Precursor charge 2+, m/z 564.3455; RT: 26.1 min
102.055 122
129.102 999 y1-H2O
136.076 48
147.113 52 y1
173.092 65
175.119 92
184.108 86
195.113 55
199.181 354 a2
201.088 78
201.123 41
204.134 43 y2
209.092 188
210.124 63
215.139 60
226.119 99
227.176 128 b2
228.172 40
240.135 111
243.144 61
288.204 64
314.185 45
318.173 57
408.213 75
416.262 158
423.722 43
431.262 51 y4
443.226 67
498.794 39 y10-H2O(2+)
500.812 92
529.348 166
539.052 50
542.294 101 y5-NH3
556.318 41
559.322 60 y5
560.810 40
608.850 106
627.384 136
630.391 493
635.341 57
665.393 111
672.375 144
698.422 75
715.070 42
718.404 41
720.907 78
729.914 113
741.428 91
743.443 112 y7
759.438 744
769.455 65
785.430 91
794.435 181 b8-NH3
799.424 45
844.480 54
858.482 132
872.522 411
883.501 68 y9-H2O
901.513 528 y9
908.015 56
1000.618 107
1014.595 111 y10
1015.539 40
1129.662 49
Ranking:
1. ILGTLAQNLGK, 0.99
PTMs: none | Molecular formula: C50H90N14O15 | Precursor mass error: +4.8 ppm | Intensity explained: 34% | Residues whose order the peaks leave open: G3-T4, L5-A6, N8-L9
Probable co-eluting peptide: NKAEVKEELSEKIETLQLR (4+, m/z 565.07): 175.119 y1 | 243.144 b2 | 288.204 y2 | 314.185 b3 | 416.262 y3 | 443.226 b4 | 529.348 y4 | 630.391 y5 | 759.438 y6 | 872.522 y7 | 1000.618 y8 | 1129.662 y9

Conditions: Species listed for the study: Nitratidesulfovibrio vulgaris str. Hildenborough and Methanococcus maripaludis S2. Recorded for this sample: treatment: monoculture; material: whole cells; medium: CCMA medium, anaerobic, 37 °C; time: stationary phase. Proteins were cut into peptides with trypsin. Instrument: Orbitrap Exploris 480 (fragmentation by HCD).